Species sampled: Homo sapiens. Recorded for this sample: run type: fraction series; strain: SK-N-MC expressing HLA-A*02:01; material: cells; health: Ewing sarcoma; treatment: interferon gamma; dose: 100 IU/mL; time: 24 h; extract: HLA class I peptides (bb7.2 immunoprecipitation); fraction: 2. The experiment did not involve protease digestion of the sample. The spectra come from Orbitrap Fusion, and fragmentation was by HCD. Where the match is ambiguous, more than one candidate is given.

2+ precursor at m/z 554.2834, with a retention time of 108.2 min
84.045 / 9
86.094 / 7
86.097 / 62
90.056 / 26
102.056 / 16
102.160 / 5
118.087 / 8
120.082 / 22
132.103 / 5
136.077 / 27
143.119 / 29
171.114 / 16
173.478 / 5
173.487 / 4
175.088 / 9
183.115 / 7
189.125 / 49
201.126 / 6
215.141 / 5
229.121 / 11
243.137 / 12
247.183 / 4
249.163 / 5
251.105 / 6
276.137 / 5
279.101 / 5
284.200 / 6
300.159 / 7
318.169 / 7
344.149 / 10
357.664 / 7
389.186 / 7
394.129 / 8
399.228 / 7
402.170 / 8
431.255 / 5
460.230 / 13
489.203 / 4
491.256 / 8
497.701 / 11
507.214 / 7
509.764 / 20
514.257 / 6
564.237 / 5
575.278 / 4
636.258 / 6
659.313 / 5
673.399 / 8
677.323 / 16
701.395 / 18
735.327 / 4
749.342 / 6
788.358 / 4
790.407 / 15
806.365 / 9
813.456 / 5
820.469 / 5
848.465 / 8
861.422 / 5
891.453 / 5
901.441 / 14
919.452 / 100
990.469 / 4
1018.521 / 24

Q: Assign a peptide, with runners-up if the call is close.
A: GLLDDYLEVA, very strong, 99%

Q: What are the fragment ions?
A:
* 84.045 = imm(E-H2O)
* 86.097 = imm(L/I)
* 90.056 = y1+
* 102.056 = imm(E)
* 136.077 = imm(Y)
* 143.119 = a2+
* 171.114 = b2+
* 189.125 = y2+
* 201.126 = internal LD-CO
* 215.141 = internal LE-CO
* 229.121 = internal LD
* 243.137 = internal LE
* 251.105 = internal DY-CO
* 279.101 = internal DY
* 284.200 = b3+
* 300.159 = y3-H2O+
* 318.169 = y3+
* 344.149 = internal LDD
* 394.129 = internal DDY
* 399.228 = b4+
* 431.255 = y4+
* 507.214 = internal LDDY
* 514.257 = b5+
* 659.313 = b6-H2O+
* 677.323 = b6+
* 790.407 = b7+
* 806.365 = y7-H2O+
* 891.453 = a8+
* 901.441 = b8-H2O+
* 919.452 = b8+
* 1018.521 = b9+